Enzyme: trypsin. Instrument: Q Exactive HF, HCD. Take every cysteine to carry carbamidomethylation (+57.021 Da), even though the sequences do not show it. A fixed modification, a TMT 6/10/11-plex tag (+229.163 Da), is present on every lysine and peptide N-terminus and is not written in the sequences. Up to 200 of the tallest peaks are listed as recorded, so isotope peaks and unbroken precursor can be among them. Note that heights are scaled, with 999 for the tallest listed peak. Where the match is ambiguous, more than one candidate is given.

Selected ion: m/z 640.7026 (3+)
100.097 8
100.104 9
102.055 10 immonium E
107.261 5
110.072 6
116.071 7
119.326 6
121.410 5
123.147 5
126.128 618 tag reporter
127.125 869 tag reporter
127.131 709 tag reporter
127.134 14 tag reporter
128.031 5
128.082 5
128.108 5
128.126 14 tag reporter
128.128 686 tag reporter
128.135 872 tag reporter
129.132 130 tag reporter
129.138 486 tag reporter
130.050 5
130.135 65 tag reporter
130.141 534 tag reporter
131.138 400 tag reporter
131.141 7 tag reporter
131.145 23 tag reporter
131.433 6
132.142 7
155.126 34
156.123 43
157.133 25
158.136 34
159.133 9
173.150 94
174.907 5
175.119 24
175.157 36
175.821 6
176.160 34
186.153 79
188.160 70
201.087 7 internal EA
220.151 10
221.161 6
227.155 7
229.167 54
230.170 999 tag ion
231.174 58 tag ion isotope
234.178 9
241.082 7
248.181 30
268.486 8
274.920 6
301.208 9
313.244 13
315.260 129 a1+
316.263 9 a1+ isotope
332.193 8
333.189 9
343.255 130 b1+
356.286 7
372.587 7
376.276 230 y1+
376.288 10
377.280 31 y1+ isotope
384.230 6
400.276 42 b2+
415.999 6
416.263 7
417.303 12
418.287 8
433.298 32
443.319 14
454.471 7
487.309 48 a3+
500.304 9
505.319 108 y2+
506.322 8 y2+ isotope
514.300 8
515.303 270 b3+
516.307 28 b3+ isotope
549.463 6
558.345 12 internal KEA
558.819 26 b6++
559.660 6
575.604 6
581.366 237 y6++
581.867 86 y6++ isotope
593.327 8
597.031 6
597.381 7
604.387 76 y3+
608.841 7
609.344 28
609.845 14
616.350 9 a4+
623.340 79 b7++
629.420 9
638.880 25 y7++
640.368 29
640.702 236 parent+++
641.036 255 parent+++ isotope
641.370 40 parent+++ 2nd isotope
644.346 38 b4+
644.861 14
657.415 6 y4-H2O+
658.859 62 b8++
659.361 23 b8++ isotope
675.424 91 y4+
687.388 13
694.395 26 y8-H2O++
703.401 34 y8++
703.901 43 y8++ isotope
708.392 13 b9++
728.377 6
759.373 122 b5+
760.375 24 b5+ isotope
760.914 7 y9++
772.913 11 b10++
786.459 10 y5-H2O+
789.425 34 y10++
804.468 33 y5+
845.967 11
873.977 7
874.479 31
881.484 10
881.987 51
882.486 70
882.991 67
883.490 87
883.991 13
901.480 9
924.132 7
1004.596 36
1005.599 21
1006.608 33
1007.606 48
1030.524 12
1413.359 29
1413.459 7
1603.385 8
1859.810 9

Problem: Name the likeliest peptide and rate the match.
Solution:
1) IGDEDKEAVEK | 99%

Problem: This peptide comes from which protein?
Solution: Heat shock protein 70 (EMIHUDRAFT_442092, R1F8P6), residues 583 to 593.

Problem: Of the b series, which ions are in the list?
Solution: b1, b2, b3, b4, b5, b6, b7, b8, b9 and b10.

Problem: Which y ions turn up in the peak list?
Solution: y1, y2, y3, y4, y5, y6, y7, y8, y9 and y10.

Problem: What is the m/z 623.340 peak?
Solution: At m/z 623.340 the ion is b7++, which denotes the first 7 residues (IGDEDKE), charge 2+.